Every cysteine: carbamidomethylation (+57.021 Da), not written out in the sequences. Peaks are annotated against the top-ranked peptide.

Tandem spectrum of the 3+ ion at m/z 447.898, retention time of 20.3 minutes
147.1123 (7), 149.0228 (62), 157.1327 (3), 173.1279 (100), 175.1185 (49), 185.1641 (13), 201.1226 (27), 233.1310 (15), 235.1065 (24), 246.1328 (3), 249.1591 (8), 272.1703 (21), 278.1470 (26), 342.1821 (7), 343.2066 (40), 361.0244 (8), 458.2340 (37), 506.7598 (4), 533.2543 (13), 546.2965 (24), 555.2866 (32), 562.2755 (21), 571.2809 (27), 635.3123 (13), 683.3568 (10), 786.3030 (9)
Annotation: 175.1185 y1, 546.2965 y5, 683.3568 y6, 342.1821 y6++, 506.7598 y9++, 571.2809 y10++, 201.1226 b2, 458.2340 y4-NH3, 562.2755 y10-H2O++, 173.1279 a2
Top hit: SIESLEHAQTAR
Conf.: very likely, 90%
Modifications: none; Molecular formula: C55H92N18O21; Theoretical neutral mass: 1340.6684 Da; Cleavages seen: 5 of 11; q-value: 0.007; Observed mass: 1340.672 Da

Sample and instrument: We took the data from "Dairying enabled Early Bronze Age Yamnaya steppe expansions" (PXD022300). Sample conditions: organism: Homo sapiens; material: dental calculus (ancient). The proteins had been digested by trypsin. Instrument: Q Exactive HF.